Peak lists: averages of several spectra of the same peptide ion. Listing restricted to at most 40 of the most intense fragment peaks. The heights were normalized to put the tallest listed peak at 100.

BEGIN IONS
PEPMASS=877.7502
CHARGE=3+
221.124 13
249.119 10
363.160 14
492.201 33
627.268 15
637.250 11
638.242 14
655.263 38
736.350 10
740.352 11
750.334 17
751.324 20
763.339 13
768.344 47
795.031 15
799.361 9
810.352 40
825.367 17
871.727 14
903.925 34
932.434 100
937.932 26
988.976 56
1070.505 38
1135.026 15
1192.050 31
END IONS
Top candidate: TFNEYLGPLASSHFTTEGEVEFR
Probability: 90%
Elemental formula: C119H171N29O39
Monoisotopic mass: 2630.2289 Da
Explained intensity: 89%
Peak assignments:
  221.124 a2
  249.119 b2
  363.160 b3
  492.201 b4
  627.268 a5
  637.250 b5-H2O
  638.242 b5-NH3
  655.263 b5
  736.350 y6
  740.352 a6
  750.334 b6-H2O
  751.324 b6-NH3
  763.339 y13++
  768.344 b6
  795.031 y21+++
  825.367 b7
  871.727 precursor-H2O+++
  903.925 y16++
  932.434 y17++
  988.976 y18++
  1070.505 y19++
  1135.026 y20++
  1192.050 y21++

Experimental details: Sample source (organism): Zea mays. Fragment ions were generated by CID.